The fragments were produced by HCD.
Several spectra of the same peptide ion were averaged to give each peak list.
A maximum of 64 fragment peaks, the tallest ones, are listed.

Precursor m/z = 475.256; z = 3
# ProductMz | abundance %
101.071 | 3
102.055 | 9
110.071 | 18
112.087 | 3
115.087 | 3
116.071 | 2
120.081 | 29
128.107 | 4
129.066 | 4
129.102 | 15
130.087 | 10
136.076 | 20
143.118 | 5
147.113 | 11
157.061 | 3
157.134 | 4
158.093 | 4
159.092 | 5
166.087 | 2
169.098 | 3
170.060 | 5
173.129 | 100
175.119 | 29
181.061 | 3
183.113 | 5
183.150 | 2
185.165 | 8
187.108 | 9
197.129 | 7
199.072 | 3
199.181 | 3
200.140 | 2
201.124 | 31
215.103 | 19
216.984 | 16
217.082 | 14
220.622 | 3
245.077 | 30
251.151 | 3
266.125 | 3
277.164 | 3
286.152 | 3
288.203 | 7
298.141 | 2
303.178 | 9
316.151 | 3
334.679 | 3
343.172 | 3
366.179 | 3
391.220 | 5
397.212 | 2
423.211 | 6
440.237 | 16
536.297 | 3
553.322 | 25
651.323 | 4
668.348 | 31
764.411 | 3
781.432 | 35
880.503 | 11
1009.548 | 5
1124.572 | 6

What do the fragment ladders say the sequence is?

The neutral mass is 1422.746 Da for the 3+ precursor at m/z 475.256.

y series read C-terminus first; origin at water plus a proton (19.018):
y1 175.119: +156.101 = R
y2 303.178: +128.059 = Q
y3 440.237: +137.059 = H
y4 553.322: +113.085 = L/I
y5 668.348: +115.026 = D
y6 781.432: +113.084 = L/I
y7 880.503: +99.071 = V
y8 1009.548: +129.045 = E
y9 1124.572: +115.024 = D
Gap between the last y ion and the whole peptide (MH+): 299.18 = a gap that may be L/I + W (this step gives no order)

These singly charged ions give only part of the sequence: (299.18 Da)DEVLDLHQR. L stands for leucine or isoleucine, which have the same mass.

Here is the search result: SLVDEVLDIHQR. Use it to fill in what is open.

Gap 299.18 -> SLV (299.185)
Peptide mass: 1422.747 Da (calculated).

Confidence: secure
Ion assignments: 175.119 y1; 303.178 y2; 440.237 y3; 220.622 y3²⁺; 553.322 y4; 277.164 y4²⁺; 668.348 y5; 334.679 y5²⁺; 781.432 y6; 391.220 y6²⁺; 880.503 y7; 1009.548 y8; 1124.572 y9; 201.124 b2; 158.093 y1-NH3; 286.152 y2-NH3; 423.211 y3-NH3; 536.297 y4-NH3; 651.323 y5-NH3; 764.411 y6-NH3; 183.113 b2-H2O; 397.212 b4-H2O; 173.129 a2; 187.108 int(VD-CO); 215.103 int(VD); 217.082 int(DE-CO); 245.077 int(DE); 251.151 int(IH); 266.125 int(HQ); 366.179 int(DIH); 101.071 immonium Q; 102.055 immonium E; 110.071 immonium H; 112.087 immonium R-NH3